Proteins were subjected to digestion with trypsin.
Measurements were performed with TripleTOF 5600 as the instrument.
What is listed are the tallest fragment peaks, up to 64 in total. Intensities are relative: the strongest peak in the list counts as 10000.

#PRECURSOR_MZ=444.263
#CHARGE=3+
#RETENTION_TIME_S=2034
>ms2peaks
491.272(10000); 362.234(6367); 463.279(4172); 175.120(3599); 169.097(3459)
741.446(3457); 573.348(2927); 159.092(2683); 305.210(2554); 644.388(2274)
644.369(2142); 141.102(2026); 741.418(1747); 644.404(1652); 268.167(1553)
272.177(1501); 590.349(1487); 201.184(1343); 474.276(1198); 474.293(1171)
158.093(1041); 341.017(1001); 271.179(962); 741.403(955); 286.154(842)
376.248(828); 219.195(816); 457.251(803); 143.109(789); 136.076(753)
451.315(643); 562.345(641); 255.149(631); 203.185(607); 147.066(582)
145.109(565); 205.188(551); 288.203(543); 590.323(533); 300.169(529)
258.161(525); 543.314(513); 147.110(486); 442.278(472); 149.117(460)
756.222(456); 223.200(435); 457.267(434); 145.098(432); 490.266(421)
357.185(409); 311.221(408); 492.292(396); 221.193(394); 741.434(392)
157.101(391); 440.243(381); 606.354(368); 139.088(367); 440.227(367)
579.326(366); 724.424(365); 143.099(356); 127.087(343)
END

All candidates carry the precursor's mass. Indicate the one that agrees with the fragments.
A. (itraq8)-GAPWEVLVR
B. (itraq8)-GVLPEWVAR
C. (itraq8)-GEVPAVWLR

C. Looking at matched b and y ions, we get 2 for A, 2 for B and 9 for C.

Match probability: 99%
Peak labels:
- internal PA-CO, 141.102
- y1-NH3, 158.093
- imm W, 159.092
- internal PA, 169.097
- y1, 175.120
- internal VW-CO, 258.161
- internal VPA, 268.167
- y2-NH3, 271.179
- internal WL-CO, 272.177
- internal VW, 286.154
- y2, 288.203
- internal WL, 300.169
- b1, 362.234
- y3-NH3, 457.251
- a2, 463.279
- y3, 474.276
- b2, 491.272
- a3, 562.345
- y4, 573.348
- b3, 590.349
- y5, 644.388
- y6-NH3, 724.424
- y6, 741.446